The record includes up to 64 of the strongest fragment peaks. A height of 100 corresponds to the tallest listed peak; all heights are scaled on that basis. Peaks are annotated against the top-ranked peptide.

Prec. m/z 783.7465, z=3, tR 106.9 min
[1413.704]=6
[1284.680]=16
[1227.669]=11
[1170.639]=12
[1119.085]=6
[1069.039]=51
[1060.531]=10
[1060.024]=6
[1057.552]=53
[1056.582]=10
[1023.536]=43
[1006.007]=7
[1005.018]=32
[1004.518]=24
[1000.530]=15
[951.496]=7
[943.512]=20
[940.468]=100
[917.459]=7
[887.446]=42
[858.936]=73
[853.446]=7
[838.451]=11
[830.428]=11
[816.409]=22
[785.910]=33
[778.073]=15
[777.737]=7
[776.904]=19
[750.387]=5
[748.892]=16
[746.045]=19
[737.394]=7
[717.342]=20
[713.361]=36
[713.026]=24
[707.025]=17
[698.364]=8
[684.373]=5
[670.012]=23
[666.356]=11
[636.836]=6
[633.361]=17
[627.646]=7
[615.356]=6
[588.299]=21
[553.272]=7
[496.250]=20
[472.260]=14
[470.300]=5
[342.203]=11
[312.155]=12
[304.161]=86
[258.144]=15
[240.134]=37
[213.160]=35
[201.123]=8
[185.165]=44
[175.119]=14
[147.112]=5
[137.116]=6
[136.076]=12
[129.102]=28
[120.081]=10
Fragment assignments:
175.119 y1
304.161 y2
698.364 y12^2
748.892 y13^2
830.428 y14^2
858.936 y15^2
940.468 y16^2
1004.518 y17^2
670.012 y17^3
1069.039 y18^2
713.026 y18^3
746.045 y19^3
213.160 b2
342.203 b3
470.300 b4
633.361 b5
853.446 b7
1023.536 b18^2
1060.024 y18-18^2
1060.531 y18-17^2
615.356 b5-18
185.165 a2
777.737 p-18^3
778.073 p-17^3
201.123 int LS
240.134 int EK-18
258.144 int EK
136.076 imm(Y)
713.361 y18^3 isotope
1005.018 y17^2 isotope
Candidates, best first:
1. IVEKYGYTHLSAGELLRDER (highly likely)
Modifications: none
Chemical formula: C104H165N29O33
Explained intensity: 62%
Backbone bonds with an ion: 10 of 19
Species: Homo sapiens
Measured neutral mass: 2348.218 Da
Residues the ladder does not order: H9-D18

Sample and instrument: This one is from Homo sapiens. Conditions of this sample: material: FFPE prostate tissue; extract: whole cell protein extract; method: super-SILAC spike-in, SAX fractionation, Q Exactive. Digestion was done with trypsin. Fragmentation: HCD.